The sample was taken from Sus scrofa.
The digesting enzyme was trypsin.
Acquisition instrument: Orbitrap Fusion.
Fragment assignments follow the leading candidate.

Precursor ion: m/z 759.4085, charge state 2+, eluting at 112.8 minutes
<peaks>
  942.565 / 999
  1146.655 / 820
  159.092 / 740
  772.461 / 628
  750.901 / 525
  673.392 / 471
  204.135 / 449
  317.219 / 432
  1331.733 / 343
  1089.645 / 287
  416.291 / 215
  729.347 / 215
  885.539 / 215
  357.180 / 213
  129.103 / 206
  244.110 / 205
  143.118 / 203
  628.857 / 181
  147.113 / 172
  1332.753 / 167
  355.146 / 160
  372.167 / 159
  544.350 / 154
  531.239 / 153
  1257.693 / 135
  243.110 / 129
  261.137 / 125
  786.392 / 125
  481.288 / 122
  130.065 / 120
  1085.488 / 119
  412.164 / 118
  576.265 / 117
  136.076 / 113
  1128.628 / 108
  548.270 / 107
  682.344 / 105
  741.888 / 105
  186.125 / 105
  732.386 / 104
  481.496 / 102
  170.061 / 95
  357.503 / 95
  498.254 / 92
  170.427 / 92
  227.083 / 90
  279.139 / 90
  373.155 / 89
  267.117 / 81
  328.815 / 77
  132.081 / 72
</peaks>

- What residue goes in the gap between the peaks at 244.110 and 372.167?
  The observed gap, 128.057, agrees with the residue mass of glutamine (Q), 128.059.

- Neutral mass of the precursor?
  1516.802 Da, from (m/z − 1.00728) × 2.

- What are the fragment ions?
  147.113 [y1 +K], 204.135 [y2 +G], 317.219 [y3 +L], 416.291 [y4 +V], 544.350 [y5 +Q], 673.392 [y6 +E], 772.461 [y7 +V], 885.539 [y8 +L], 942.565 [y9 +G], 1089.645 [y10 +F], 1146.655 [y11 +G], 1331.733 [y13 +GQ], 244.110 [b2 +WG], 372.167 [b3 +Q], 576.265 [b5 +GF], 129.103 [y1-H2O], 186.125 [y2-H2O], 1128.628 [y11-H2O], 1257.693 [y12-NH3], 628.857 [y12-H2O++], 355.146 [b3-NH3], 412.164 [b4-NH3], 729.347 [b7-NH3], 750.901 [precursor-NH3++], 243.110 [int(GQG)], 357.180 [int(VEQ)], 159.092 [W immonium]

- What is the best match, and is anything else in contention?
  {"WGQGFGLVEQVLGK": "99%"}

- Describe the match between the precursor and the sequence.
  The calculated value is m/z 759.4092, and the resulting error is -0.9 ppm.